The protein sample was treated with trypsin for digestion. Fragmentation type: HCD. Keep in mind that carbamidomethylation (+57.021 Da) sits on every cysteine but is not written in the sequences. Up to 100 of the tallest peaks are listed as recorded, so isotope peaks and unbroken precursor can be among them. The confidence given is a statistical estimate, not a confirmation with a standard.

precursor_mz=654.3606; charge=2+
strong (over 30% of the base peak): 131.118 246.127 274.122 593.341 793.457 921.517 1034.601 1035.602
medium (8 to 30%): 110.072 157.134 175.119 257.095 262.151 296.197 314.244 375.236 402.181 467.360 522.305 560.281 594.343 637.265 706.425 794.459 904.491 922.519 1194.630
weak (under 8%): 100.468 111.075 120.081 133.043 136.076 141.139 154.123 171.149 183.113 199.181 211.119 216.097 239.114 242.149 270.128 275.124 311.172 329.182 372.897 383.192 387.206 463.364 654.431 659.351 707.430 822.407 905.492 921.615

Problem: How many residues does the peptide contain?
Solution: The peptide is 11 residues long.

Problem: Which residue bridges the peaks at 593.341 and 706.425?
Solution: The interval measures 113.084 and matches leucine or isoleucine (L/I), residue mass 113.084.

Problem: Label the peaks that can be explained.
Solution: [(175.119, "y1 +R"), (262.151, "y2 +S"), (375.236, "y3 +I"), (522.305, "y4 +F"), (593.341, "y5 +A"), (706.425, "y6 +I"), (793.457, "y7 +S"), (921.517, "y8 +Q"), (1034.601, "y9 +L"), (1194.630, "y10 +C"), (274.122, "b2 +LC"), (387.206, "b3 +L"), (904.491, "y8-17"), (246.127, "a2"), (216.097, "QS internal"), (242.149, "LQ internal"), (311.172, "LQS-18 internal"), (329.182, "LQS internal"), (402.181, "CLQ internal"), (120.081, "imm F"), (133.043, "imm C(cam)"), (275.124, "b2 13C"), (594.343, "y5 13C"), (707.430, "y6 13C"), (794.459, "y7 13C"), (905.492, "y8-17 13C"), (922.519, "y8 13C"), (1035.602, "y9 13C")]

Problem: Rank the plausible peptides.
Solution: LCLQSIAFISR
Posterior probability: 99%

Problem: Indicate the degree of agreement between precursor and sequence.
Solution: The theoretical m/z is 654.3606, which gives an error of -0.1 ppm.

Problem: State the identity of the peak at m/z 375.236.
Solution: The signal at m/z 375.236 corresponds to y3, namely the last 3 residues (ISR), charge 1+.